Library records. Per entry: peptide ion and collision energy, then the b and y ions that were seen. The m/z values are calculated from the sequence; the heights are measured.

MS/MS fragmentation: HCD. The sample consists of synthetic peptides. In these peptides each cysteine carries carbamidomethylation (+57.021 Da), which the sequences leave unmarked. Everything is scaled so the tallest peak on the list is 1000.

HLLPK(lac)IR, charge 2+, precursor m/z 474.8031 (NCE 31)
mass=811.540;height=526 <y6>, mass=774.487;height=7 <b6>,
mass=698.456;height=1000 <y5>, mass=661.403;height=16 <b5>,
mass=585.372;height=685 <y4>, mass=488.319;height=5 <y3>,
mass=461.287;height=1 <b4>, mass=364.234;height=148 <b3>,
mass=349.732;height=3 <y5^2+>, mass=331.205;height=27 <b5^2+>,
mass=293.190;height=38 <y4^2+>, mass=288.203;height=33 <y2>,
mass=251.150;height=909 <b2>, mass=175.119;height=360 <y1>

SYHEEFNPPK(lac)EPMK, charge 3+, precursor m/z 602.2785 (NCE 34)
mass=1012.513;height=15 <y8>, mass=907.358;height=256 <b7>,
mass=898.470;height=598 <y7>, mass=801.417;height=1000 <y6>,
mass=793.315;height=308 <b6>, mass=704.365;height=156 <y5>,
mass=646.247;height=453 <b5>, mass=517.204;height=269 <b4>,
mass=504.249;height=86 <y4>, mass=502.709;height=30 <b8^2+>,
mass=454.183;height=22 <b7^2+>, mass=449.739;height=632 <y7^2+>,
mass=401.212;height=134 <y6^2+>, mass=397.161;height=21 <b6^2+>,
mass=388.162;height=261 <b3>, mass=375.206;height=344 <y3>,
mass=323.627;height=14 <b5^2+>, mass=278.153;height=52 <y2>,
mass=259.106;height=8 <b4^2+>, mass=251.103;height=13 <b2>,
mass=147.113;height=248 <y1>

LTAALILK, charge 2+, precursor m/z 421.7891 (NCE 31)
mass=729.487;height=778 <y7>, mass=628.439;height=1000 <y6>,
mass=583.381;height=53 <b6>, mass=557.402;height=319 <y5>,
mass=486.365;height=121 <y4>, mass=470.297;height=72 <b5>,
mass=373.281;height=135 <y3>, mass=357.213;height=217 <b4>,
mass=286.176;height=42 <b3>, mass=260.197;height=386 <y2>,
mass=215.139;height=392 <b2>, mass=147.113;height=370 <y1>

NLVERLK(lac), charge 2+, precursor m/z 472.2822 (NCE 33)
mass=829.514;height=152 <y6>, mass=716.430;height=1000 <y5>,
mass=617.362;height=759 <y4>, mass=488.319;height=258 <y3>,
mass=456.245;height=6 <b4>, mass=358.719;height=33 <y5^2+>,
mass=327.203;height=39 <b3>, mass=309.184;height=5 <y4^2+>,
mass=228.134;height=272 <b2>

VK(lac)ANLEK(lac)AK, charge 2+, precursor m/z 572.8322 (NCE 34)
mass=1045.589;height=154 <y8>, mass=927.515;height=5 <b7>,
mass=845.473;height=1000 <y7>, mass=774.436;height=286 <y6>,
mass=727.398;height=8 <b6>, mass=660.393;height=103 <y5>,
mass=598.356;height=12 <b5>, mass=547.309;height=121 <y4>,
mass=523.298;height=115 <y8^2+>, mass=485.272;height=13 <b4>,
mass=464.261;height=1 <b7^2+>, mass=418.266;height=157 <y3>,
mass=371.229;height=69 <b3>, mass=300.192;height=291 <b2>,
mass=218.150;height=56 <y2>, mass=147.113;height=40 <y1>

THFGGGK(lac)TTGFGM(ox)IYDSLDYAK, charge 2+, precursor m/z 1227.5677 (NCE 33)
mass=1480.689;height=38 <b14>, mass=1367.605;height=35 <b13>,
mass=1220.569;height=37 <b12>, mass=1163.548;height=132 <b11>,
mass=1087.531;height=70 <y9>, mass=1016.480;height=45 <b10>,
mass=974.447;height=184 <y8>, mass=959.458;height=53 <b9>,
mass=858.410;height=98 <b8>, mass=811.383;height=157 <y7>,
mass=757.363;height=217 <b7>, mass=696.356;height=276 <y6>,
mass=684.306;height=37 <b13^2+>, mass=609.324;height=80 <y5>,
mass=557.247;height=78 <b6>, mass=500.225;height=68 <b5>,
mass=496.240;height=194 <y4>, mass=443.204;height=94 <b4>,
mass=386.182;height=500 <b3>, mass=381.213;height=323 <y3>,
mass=239.114;height=1000 <b2>, mass=218.150;height=267 <y2>,
mass=147.113;height=202 <y1>

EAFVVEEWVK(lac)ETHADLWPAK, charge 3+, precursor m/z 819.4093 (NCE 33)
mass=1652.843;height=43 <y13>, mass=1466.764;height=105 <y12>,
mass=1367.695;height=266 <y11>, mass=1167.579;height=176 <y10>,
mass=1055.036;height=21 <y17^2+>, mass=1038.537;height=142 <y9>,
mass=1005.502;height=147 <y16^2+>, mass=955.968;height=103 <y15^2+>,
mass=937.489;height=91 <y8>, mass=891.446;height=125 <y14^2+>,
mass=826.925;height=81 <y13^2+>, mass=800.430;height=91 <y7>,
mass=733.886;height=84 <y12^2+>, mass=729.393;height=61 <y6>,
mass=684.351;height=141 <y11^2+>, mass=614.366;height=102 <y5>,
mass=501.282;height=129 <y4>, mass=469.248;height=19 <y8^2+>,
mass=447.224;height=107 <b4>, mass=348.155;height=447 <b3>,
mass=315.203;height=1000 <y3>, mass=218.150;height=115 <y2>,
mass=201.087;height=521 <b2>, mass=147.113;height=217 <y1>

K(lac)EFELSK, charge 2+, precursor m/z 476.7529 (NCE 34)
mass=752.383;height=348 <y6>, mass=719.361;height=12 <b5>,
mass=623.340;height=472 <y5>, mass=606.277;height=101 <b4>,
mass=477.234;height=1000 <b3>, mass=476.271;height=129 <y4>,
mass=347.229;height=313 <y3>, mass=330.166;height=244 <b2>,
mass=234.145;height=494 <y2>, mass=147.113;height=307 <y1>

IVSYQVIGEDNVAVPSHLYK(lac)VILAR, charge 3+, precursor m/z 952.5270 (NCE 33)
mass=1538.905;height=183 <y13>, mass=1467.868;height=133 <y12>,
mass=1368.800;height=1000 <y11>, mass=1104.557;height=39 <b10>,
mass=1083.599;height=91 <y19^2+>, mass=1047.656;height=79 <y8>,
mass=934.572;height=53 <y7>, mass=769.956;height=39 <y13^2+>,
mass=734.438;height=38 <y12^2+>, mass=684.904;height=102 <y11^2+>,
mass=591.314;height=66 <b5>, mass=571.393;height=39 <y5>,
mass=359.240;height=36 <y3>, mass=300.192;height=105 <b3>,
mass=213.160;height=159 <b2>, mass=175.119;height=241 <y1>

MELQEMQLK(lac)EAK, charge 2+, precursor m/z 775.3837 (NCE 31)
mass=1418.720;height=10 <y11>, mass=1332.617;height=6 <b10>,
mass=1289.677;height=130 <y10>, mass=1176.593;height=184 <y9>,
mass=1048.534;height=342 <y8>, mass=1003.459;height=19 <b8>,
mass=919.492;height=249 <y7>, mass=890.375;height=22 <b7>,
mass=788.451;height=124 <y6>, mass=762.316;height=16 <b6>,
mass=660.393;height=196 <y5>, mass=645.342;height=8 <y10^2+>,
mass=631.276;height=70 <b5>, mass=602.291;height=28 <b9^2+>,
mass=588.800;height=15 <y9^2+>, mass=547.309;height=268 <y4>,
mass=502.233;height=93 <b4>, mass=460.250;height=21 <y7^2+>,
mass=394.729;height=3 <y6^2+>, mass=374.174;height=185 <b3>,
mass=347.193;height=221 <y3>, mass=261.090;height=1000 <b2>,
mass=218.150;height=162 <y2>, mass=147.113;height=190 <y1>

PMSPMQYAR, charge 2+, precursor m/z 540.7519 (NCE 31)
mass=983.444;height=470 <y8>, mass=852.403;height=1000 <y7>,
mass=765.371;height=854 <y6>, mass=672.284;height=49 <b6>,
mass=668.318;height=122 <y5>, mass=537.278;height=169 <y4>,
mass=492.225;height=6 <y8^2+>, mass=426.705;height=40 <y7^2+>,
mass=413.185;height=48 <b4>, mass=383.189;height=260 <y6^2+>,
mass=334.663;height=5 <y5^2+>, mass=316.133;height=299 <b3>,
mass=246.156;height=20 <y2>, mass=229.101;height=595 <b2>,
mass=175.119;height=292 <y1>

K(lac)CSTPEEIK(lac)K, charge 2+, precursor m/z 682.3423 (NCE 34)
mass=1003.531;height=743 <y8>, mass=916.499;height=185 <y7>,
mass=815.451;height=1000 <y6>, mass=718.398;height=61 <y5>,
mass=589.356;height=143 <y4>, mass=460.313;height=217 <y3>,
mass=408.229;height=27 <y6^2+>, mass=347.229;height=669 <y2>,
mass=147.113;height=649 <y1>